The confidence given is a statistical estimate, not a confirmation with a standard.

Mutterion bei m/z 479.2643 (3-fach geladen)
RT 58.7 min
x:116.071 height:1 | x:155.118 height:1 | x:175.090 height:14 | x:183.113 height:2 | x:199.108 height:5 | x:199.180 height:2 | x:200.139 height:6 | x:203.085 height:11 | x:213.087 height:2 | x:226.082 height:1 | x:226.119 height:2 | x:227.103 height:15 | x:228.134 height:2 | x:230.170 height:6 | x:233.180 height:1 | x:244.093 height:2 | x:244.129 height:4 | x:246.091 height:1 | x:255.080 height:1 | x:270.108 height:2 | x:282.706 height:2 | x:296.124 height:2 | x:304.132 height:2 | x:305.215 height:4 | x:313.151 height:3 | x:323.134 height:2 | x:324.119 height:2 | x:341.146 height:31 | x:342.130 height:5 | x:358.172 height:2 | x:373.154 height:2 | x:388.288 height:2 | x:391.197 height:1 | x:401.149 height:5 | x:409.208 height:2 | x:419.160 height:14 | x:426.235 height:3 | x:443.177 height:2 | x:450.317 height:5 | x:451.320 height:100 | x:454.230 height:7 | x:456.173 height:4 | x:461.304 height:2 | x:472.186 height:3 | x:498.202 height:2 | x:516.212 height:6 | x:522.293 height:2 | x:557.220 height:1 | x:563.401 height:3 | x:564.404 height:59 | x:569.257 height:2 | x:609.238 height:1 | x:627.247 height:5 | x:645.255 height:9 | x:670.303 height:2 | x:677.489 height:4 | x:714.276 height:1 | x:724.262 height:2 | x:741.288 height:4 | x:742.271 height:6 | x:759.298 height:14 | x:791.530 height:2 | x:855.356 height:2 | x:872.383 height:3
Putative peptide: MATDPENIIK[TMTpro] (confidence 0.99)
Modifications: a TMTpro tag on K10 | Elemental formula: C56[13C]7H107N13[15N]2O20S | Calculated monoisotopic mass: 1434.7713 Da | Precursor mass error: -0.2 ppm | Precursor neutral mass: 1434.771 Da
Peaks accounted for:
x:116.071 height:1 annotation:none | x:155.118 height:1 annotation:none | x:175.090 height:14 annotation:a2 | x:183.113 height:2 annotation:none | x:199.108 height:5 annotation:int PE-CO | x:199.180 height:2 annotation:none | x:200.139 height:6 annotation:int NI-CO | x:203.085 height:11 annotation:b2 | x:213.087 height:2 annotation:int DP | x:226.082 height:1 annotation:int EN-H2O | x:226.119 height:2 annotation:none | x:227.103 height:15 annotation:int PE | x:228.134 height:2 annotation:int NI | x:230.170 height:6 annotation:none | x:233.180 height:1 annotation:none | x:244.093 height:2 annotation:int EN | x:244.129 height:4 annotation:none | x:246.091 height:1 annotation:none | x:255.080 height:1 annotation:none | x:270.108 height:2 annotation:none | x:282.706 height:2 annotation:y2++ | x:296.124 height:2 annotation:none | x:304.132 height:2 annotation:b3 | x:305.215 height:4 annotation:cleaved tag | x:313.151 height:3 annotation:none | x:323.134 height:2 annotation:int PEN-H2O | x:324.119 height:2 annotation:int DPE-H2O | x:341.146 height:31 annotation:int PEN | x:342.130 height:5 annotation:int DPE | x:358.172 height:2 annotation:none | x:373.154 height:2 annotation:none | x:388.288 height:2 annotation:none | x:391.197 height:1 annotation:none | x:401.149 height:5 annotation:b4-H2O | x:409.208 height:2 annotation:none | x:419.160 height:14 annotation:b4 | x:426.235 height:3 annotation:none | x:443.177 height:2 annotation:int TDPE | x:450.317 height:5 annotation:none | x:451.320 height:100 annotation:y1 | x:454.230 height:7 annotation:int PENI | x:456.173 height:4 annotation:int DPEN | x:461.304 height:2 annotation:none | x:472.186 height:3 annotation:none | x:498.202 height:2 annotation:b5-H2O | x:516.212 height:6 annotation:b5 | x:522.293 height:2 annotation:none | x:557.220 height:1 annotation:none | x:563.401 height:3 annotation:none | x:564.404 height:59 annotation:y2 | x:569.257 height:2 annotation:none | x:609.238 height:1 annotation:none | x:627.247 height:5 annotation:b6-H2O | x:645.255 height:9 annotation:b6 | x:670.303 height:2 annotation:none | x:677.489 height:4 annotation:y3 | x:714.276 height:1 annotation:none | x:724.262 height:2 annotation:none | x:741.288 height:4 annotation:b7-H2O | x:742.271 height:6 annotation:b7-NH3 | x:759.298 height:14 annotation:b7 | x:791.530 height:2 annotation:y4 | x:855.356 height:2 annotation:b8-NH3 | x:872.383 height:3 annotation:b8

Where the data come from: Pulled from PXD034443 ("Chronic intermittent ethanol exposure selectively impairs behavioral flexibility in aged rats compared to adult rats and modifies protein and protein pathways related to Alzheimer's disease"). Sample organism: Rattus norvegicus. The sample: material: hippocampus; time: young adult (8 weeks old at start); tmt mix: ethanol gavage and water gavage rats; fraction: 12. The protease here was trypsin. MS instrument: Q Exactive HF.